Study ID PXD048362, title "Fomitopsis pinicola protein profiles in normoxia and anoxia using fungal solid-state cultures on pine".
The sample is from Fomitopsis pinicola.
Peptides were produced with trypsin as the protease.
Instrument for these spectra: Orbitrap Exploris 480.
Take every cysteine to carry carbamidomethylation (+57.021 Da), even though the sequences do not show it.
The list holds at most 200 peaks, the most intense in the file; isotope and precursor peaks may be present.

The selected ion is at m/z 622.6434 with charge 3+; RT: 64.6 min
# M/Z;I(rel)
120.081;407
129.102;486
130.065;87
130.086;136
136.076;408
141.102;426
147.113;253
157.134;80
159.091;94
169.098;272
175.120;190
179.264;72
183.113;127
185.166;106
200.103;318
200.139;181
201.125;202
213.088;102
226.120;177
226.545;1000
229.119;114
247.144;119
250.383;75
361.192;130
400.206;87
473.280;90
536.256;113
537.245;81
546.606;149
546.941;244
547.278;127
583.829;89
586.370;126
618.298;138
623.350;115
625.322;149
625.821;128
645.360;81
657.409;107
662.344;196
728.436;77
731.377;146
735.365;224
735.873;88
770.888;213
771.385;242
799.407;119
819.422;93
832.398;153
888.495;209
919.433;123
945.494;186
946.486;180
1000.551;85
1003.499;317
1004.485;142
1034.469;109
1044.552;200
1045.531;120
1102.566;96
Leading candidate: LDPAGYFVGFHATSAGQK (confident)
PTMs: none
Molecular formula: C86H124N22O25
Mass error: -1.3 ppm
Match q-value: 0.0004
Precursor neutral mass: 1864.908 Da
Residues the ladder does not order: L1-D2, G5-Y6, G9-F10, A12-Q17
Ion assignments:
immonium F	120.081
y1-H2O	129.102
y1-NH3	130.086
immonium Y	136.076
y1	147.113
a2	201.125
int PAG	226.120
b2	229.119
y8++	400.206
y16+++	546.606
y16+++ isotope	546.941
y16+++ 2nd isotope	547.278
y12++	625.322
y12++ isotope	625.821
y7	662.344
y14++	735.365
y14++ isotope	735.873
y15++	770.888
y15++ isotope	771.385
y8	799.407
y10	1003.499
y11	1102.566